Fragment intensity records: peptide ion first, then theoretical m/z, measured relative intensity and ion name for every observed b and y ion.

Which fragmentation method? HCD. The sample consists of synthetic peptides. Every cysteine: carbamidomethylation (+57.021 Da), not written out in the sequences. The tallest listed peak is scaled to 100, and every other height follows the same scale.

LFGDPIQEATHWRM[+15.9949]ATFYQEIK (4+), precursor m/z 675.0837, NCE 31
147.1128/31% (y1)
260.1969/20% (y2)
261.1598/32% (b2)
318.1812/6% (b3)
389.2395/3% (y3)
433.2082/11% (b4)
530.2609/7% (b5)
576.2839/5% (y13(3+))
643.3450/6% (b6)
744.8688/6% (y11(2+))
755.7089/100% (y18(3+))
794.0512/10% (y19(3+))
813.0583/56% (y20(3+))
813.3793/77% (b20(3+))
813.3983/77% (y12(2+))
827.4298/17% (y6)
862.0812/26% (y21(3+))
863.9221/14% (y13(2+))
899.4407/18% (y14(2+))
900.4462/9% (b8)
928.4775/9% (y7)
963.9620/18% (y15(2+))
1027.9913/29% (y16(2+))
1084.5333/7% (y17(2+))

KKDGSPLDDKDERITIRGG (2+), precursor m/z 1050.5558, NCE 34
257.1972/6% (b2)
289.1619/4% (y3)
372.2242/6% (b3)
402.2459/3% (y4)
429.2456/2% (b4)
503.2936/4% (y5)
516.2776/11% (b5)
572.8253/19% (y10(2+))
616.3777/7% (y6)
630.3387/22% (y11(2+))
687.8522/3% (y12(2+))
726.4145/3% (b7)
772.4788/7% (y7)
792.9207/10% (y14(2+))
836.4366/5% (y15(2+))
841.4414/29% (b8)
864.9474/100% (y16(2+))
901.5214/41% (y8)
922.4609/10% (y17(2+))
956.4683/19% (b9)
984.5291/5% (b17(2+))
986.5084/3% (y18(2+))
1016.5483/4% (y9)
1084.5634/3% (b10)
1144.6433/15% (y10)
1199.5902/11% (b11)
1259.6703/7% (y11)

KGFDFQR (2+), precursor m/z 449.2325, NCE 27
175.1190/7% (y1)
186.1237/3% (b2)
298.1474/1% (b5(2+))
303.1775/2% (y2)
333.1921/2% (b3)
356.6743/1% (y5(2+))
362.1767/1% (b6(2+))
385.1850/1% (y6(2+))
448.2191/6% (b4)
450.2459/26% (y3)
565.2729/13% (y4)
595.2875/1% (b5)
712.3413/20% (y5)
723.3461/1% (b6)
769.3628/100% (y6)

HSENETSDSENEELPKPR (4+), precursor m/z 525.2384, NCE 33
175.1190/14% (y1)
225.0982/20% (b2)
249.1634/11% (y4(2+))
272.1717/33% (y2)
299.1168/6% (b5(2+))
305.7054/2% (y5(2+))
349.6407/2% (b6(2+))
354.1408/9% (b3)
400.2667/3% (y3)
434.7480/2% (y7(2+))
468.1837/42% (b4)
491.7694/23% (y8(2+))
497.3195/100% (y4)
556.2908/12% (y9(2+))
597.2263/60% (b5)
599.8068/40% (y10(2+))
610.4035/27% (y5)
657.3203/29% (y11(2+))
680.2502/15% (b12(2+))
698.2740/6% (b6)
700.8362/39% (y12(2+))
739.4461/25% (y6)
751.3601/5% (y13(2+))
868.4887/10% (y7)
982.5316/13% (y8)

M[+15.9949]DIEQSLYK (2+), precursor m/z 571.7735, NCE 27
147.1128/21% (y1)
263.0696/57% (b2)
310.1761/32% (y2)
376.1537/50% (b3)
384.2003/1% (y6(2+))
423.2602/7% (y3)
440.7424/5% (y7(2+))
505.1963/9% (b4)
510.2922/26% (y4)
633.2549/4% (b5)
638.3508/30% (y5)
720.2869/3% (b6)
767.3934/100% (y6)
833.3710/2% (b7)
880.4775/49% (y7)
995.5044/22% (y8)

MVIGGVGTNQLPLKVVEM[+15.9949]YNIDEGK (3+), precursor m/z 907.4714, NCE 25
147.1128/7% (y1)
231.1162/100% (b2)
333.1768/10% (y3)
344.2002/21% (b3)
401.2217/7% (b4)
448.2038/12% (y4)
458.2432/7% (b5)
557.3116/14% (b6)
675.3308/7% (y6)
825.9240/20% (y14(2+))
946.4953/10% (y16(2+))
1003.5168/11% (y17(2+))
1054.0406/10% (y18(2+))
1082.5514/77% (y19(2+))
1114.4722/13% (y9)
1132.0856/10% (y20(2+))
1160.5963/36% (y21(2+))
1189.1071/81% (y22(2+))
1245.6490/56% (y23(2+))

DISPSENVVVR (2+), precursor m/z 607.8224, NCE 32
175.1190/12% (y1)
229.1183/47% (b2)
274.1874/7% (y2)
316.1503/13% (b3)
373.2558/15% (y3)
401.7245/1% (y7(2+))
413.2031/1% (b4)
450.2509/100% (y8(2+))
472.3242/8% (y4)
493.7669/34% (y9(2+))
500.2351/1% (b5)
586.3671/22% (y5)
715.4097/19% (y6)
802.4418/49% (y7)
842.3890/1% (b8)
899.4945/87% (y8)
986.5266/52% (y9)

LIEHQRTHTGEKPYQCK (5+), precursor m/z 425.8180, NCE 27
147.1128/8% (y1)
227.1754/13% (b2)
307.1435/14% (y2)
348.1627/62% (y5(2+))
412.2102/9% (y6(2+))
502.2490/19% (y12(3+))
505.2422/28% (y8(2+))
544.9352/40% (y13(3+))
555.7661/39% (y9(2+))
590.6215/100% (y14(3+))
598.2654/24% (y4)
633.6357/50% (y15(3+))
695.3181/30% (y5)

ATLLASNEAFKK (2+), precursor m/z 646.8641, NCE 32
147.1128/7% (y1)
173.0921/17% (b2)
275.2078/15% (y2)
286.1761/14% (b3)
399.2602/8% (b4)
412.2191/3% (y7(2+))
422.2762/15% (y3)
447.7376/6% (y8(2+))
470.2973/2% (b5)
493.3133/12% (y4)
504.2797/12% (y9(2+))
560.8217/12% (y10(2+))
611.3455/4% (y11(2+))
622.3559/6% (y5)
736.3988/10% (y6)
800.4149/1% (b8)
823.4308/51% (y7)
871.4520/1% (b9)
894.4680/100% (y8)
1007.5520/50% (y9)
1018.5204/1% (b10)
1120.6361/15% (y10)

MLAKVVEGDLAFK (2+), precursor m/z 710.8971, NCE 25
147.1128/23% (y1)
245.1318/26% (b2)
294.1812/30% (y2)
316.1689/23% (b3)
365.2183/11% (y3)
444.2639/26% (b4)
478.3024/33% (y4)
528.7916/4% (b10(2+))
543.3323/49% (b5)
553.3162/31% (y10(2+))
588.8348/62% (y11(2+))
593.3293/3% (y5)
642.4008/20% (b6)
645.3768/18% (y12(2+))
650.3508/32% (y6)
771.4433/17% (b7)
779.3934/40% (y7)
828.4648/3% (b8)
878.4618/100% (y8)
943.4918/23% (b9)
977.5302/88% (y9)
1056.5758/6% (b10)
1105.6252/18% (y10)
1127.6129/16% (b11)
1176.6624/27% (y11)
1274.6813/12% (b12)
1289.7463/6% (y12)

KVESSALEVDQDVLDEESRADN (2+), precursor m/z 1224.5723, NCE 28
133.0608/1% (y1)
228.1707/8% (b2)
357.2133/31% (b3)
444.2453/14% (b4)
475.2259/8% (y4)
531.2773/15% (b5)
562.2579/35% (y5)
602.3144/39% (b6)
691.3005/19% (y6)
715.3985/59% (b7)
820.3431/60% (y7)
844.4411/58% (b8)
935.3701/35% (y8)
943.5095/51% (b9)
959.4373/2% (y17(2+))
1048.4541/35% (y9)
1058.5364/54% (b10)
1065.5134/15% (b19(2+))
1101.0321/14% (b20(2+))
1110.9906/5% (y20(2+))
1147.5226/31% (y10)
1158.5455/100% (b21(2+))
1160.5248/4% (y21(2+))
1186.5950/9% (b11)
1262.5496/15% (y11)
1301.6219/15% (b12)
1390.6080/12% (y12)
1400.6903/6% (b13)
1505.6350/4% (y13)
1513.7744/2% (b14)